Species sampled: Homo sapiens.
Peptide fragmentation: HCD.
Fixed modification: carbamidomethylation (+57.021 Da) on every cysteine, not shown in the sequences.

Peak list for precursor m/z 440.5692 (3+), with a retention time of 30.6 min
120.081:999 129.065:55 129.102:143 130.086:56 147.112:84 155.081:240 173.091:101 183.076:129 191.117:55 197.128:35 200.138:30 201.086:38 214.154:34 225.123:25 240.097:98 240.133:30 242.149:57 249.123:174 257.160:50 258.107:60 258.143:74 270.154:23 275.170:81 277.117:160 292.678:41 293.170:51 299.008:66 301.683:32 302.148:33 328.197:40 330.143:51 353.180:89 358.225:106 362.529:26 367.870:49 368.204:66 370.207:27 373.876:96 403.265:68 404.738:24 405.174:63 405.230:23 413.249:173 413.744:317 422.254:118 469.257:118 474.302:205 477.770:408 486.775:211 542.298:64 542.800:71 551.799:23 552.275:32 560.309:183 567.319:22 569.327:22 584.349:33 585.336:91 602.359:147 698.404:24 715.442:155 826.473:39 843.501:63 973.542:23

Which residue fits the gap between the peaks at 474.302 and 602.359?
gap=128.057; residue=glutamine (Q); residue mass=128.059

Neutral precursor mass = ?
1318.686 Da, found by subtracting 1.00728 from the m/z and multiplying the difference by 3.

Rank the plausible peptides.
EAFEQLQAKKQ
Confidence: 99%

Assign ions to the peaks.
[(120.081, "immonium F"), (129.065, "y1-H2O"), (173.091, "a2"), (183.076, "b2-H2O"), (200.138, "internal-AK"), (201.086, "b2"), (214.154, "internal-QL-CO"), (240.097, "internal-EQ-H2O"), (242.149, "internal-QL"), (249.123, "internal-FE-CO"), (257.160, "y2-H2O"), (258.107, "internal-EQ"), (258.143, "y2-NH3"), (275.170, "y2"), (277.117, "internal-FE"), (293.170, "y5-NH3++"), (301.683, "y5++"), (328.197, "internal-QAK"), (330.143, "b3-H2O"), (358.225, "y6++"), (370.207, "internal-QLQ"), (373.876, "y9+++"), (403.265, "y3"), (405.174, "internal-FEQ"), (413.744, "y7-NH3++"), (422.254, "y7++"), (474.302, "y4"), (477.770, "y8-H2O++"), (486.775, "y8++"), (551.799, "y9-NH3++"), (560.309, "y9++"), (585.336, "y5-NH3"), (602.359, "y5"), (715.442, "y6"), (826.473, "y7-NH3"), (843.501, "y7")]